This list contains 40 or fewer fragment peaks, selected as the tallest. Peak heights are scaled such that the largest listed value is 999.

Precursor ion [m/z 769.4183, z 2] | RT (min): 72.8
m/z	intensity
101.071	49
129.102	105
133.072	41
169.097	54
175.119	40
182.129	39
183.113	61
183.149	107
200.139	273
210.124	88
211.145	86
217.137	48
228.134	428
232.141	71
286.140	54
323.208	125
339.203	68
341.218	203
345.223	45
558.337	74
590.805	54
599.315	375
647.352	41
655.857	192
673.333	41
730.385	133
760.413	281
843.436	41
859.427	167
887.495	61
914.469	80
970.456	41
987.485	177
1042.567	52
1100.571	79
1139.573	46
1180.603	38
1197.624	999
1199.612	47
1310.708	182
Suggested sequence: QVLPLQEGDNVIGR [99%]
PTMs: none
Matched intensity: 84%
Backbone bonds with an ion: 10 of 13
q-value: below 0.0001
Order taken from the database: Q1-V2, G8-D9, N10-V11
Interpreted peaks:
175.119 y1
232.141 y2
345.223 y3
558.337 y5
730.385 y7
859.427 y8
987.485 y9
1100.571 y10
1197.624 y11
599.315 y11++
1310.708 y12
655.857 y12++
228.134 b2
341.218 b3
970.456 y9-NH3
1180.603 y11-NH3
590.805 y11-NH3++
210.124 b2-H2O
323.208 b3-H2O
101.071 a1
200.139 a2
760.413 parent-H2O++
183.149 internal-LP-CO
211.145 internal-LP
339.203 internal-PLQ

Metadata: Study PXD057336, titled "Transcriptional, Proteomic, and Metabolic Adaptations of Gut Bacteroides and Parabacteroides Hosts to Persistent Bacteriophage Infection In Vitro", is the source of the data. Proteolysis was carried out with trypsin. Spectra were acquired by HCD fragmentation; the instrument was Orbitrap Exploris 480.